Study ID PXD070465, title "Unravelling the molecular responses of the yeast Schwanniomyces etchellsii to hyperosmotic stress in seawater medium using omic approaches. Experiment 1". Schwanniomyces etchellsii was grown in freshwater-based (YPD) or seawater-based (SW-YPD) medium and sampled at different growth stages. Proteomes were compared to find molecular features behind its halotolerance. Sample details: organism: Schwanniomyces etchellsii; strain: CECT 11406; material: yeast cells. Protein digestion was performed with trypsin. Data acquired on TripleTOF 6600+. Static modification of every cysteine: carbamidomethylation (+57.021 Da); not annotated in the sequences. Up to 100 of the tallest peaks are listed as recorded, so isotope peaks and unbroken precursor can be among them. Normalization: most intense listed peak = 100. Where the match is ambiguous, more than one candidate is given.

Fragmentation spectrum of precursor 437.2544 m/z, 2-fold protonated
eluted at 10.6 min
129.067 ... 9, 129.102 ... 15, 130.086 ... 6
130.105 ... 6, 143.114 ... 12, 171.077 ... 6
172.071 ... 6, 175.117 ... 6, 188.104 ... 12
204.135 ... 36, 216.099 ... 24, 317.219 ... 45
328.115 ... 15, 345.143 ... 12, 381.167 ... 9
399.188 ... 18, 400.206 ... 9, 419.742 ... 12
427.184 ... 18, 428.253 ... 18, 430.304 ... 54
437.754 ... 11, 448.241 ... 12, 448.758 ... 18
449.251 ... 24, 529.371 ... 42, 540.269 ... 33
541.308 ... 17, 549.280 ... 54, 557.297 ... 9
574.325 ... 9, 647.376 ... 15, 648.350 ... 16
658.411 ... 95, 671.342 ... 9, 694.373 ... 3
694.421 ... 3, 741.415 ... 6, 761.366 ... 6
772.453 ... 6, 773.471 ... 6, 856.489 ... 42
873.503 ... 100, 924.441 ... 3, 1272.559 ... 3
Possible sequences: {"TNEVLIGK": "firm, 99%"}
Molecular formula: C38H68N10O13 | Calculated mass: 872.4967 Da | Intensity explained: 61%
Fragment matches: 873.503: precursor | 658.411: y6 | 430.304: y4 | 317.219: y3 | 529.371: y5 | 204.135: y2 | 540.269: b5-NH3 | 216.099: b2 | 427.184: b4-NH3 | 428.253: precursor-H2O++ | 328.115: b3-NH3 | 129.102: y1-H2O | 188.104: a2 | 345.143: b3 | 557.297: b5 | 130.086: y1-NH3 | 772.453: y7